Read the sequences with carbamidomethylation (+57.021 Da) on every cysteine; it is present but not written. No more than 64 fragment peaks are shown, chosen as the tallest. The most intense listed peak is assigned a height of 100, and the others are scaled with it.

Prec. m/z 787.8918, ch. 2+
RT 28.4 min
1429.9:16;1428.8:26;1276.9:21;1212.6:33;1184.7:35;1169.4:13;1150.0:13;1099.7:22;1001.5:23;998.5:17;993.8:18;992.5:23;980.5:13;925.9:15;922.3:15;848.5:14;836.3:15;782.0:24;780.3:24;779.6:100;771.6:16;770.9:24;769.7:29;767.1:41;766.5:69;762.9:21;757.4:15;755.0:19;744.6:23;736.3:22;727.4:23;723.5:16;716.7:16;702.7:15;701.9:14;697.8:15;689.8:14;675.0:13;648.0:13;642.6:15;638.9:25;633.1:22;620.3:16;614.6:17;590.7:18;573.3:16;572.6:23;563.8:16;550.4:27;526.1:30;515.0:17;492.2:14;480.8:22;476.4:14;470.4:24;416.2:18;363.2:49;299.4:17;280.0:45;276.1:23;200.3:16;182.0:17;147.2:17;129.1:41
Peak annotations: {"147.2": "y1+ +K", "276.1": "y2+ +E", "363.2": "y3+ +S", "476.4": "y4+ +L", "638.9": "y13++", "299.4": "b2+ +[Carbamyl]-VR", "998.5": "b10+", "1099.7": "b11+ +T", "550.4": "b11++", "1212.6": "b12+ +L", "1428.8": "b14+ +SE", "129.1": "y1-H2O+", "766.5": "b7-NH3+", "980.5": "b10-H2O+", "1429.9": "b14+ isotope"}
Proposed sequence: [Carbamyl]-VRPESGNSGATLSEK (tentative, 40%); else something else (tentative, 60%)
Observed mass: 1573.769 Da

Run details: Species sampled: Methylorubrum extorquens PA1. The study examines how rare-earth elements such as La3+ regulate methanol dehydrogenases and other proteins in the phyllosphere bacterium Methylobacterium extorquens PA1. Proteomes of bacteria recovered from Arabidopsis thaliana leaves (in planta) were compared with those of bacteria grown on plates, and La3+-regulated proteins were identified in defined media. Experimental condition: strain: PA1; material: bacterial cells; setting: in planta (Arabidopsis thaliana phyllosphere). Digested with trypsin. Instrument: Orbitrap Fusion, HCD. Fragments were measured at unit resolution, so match them within 0.5 m/z.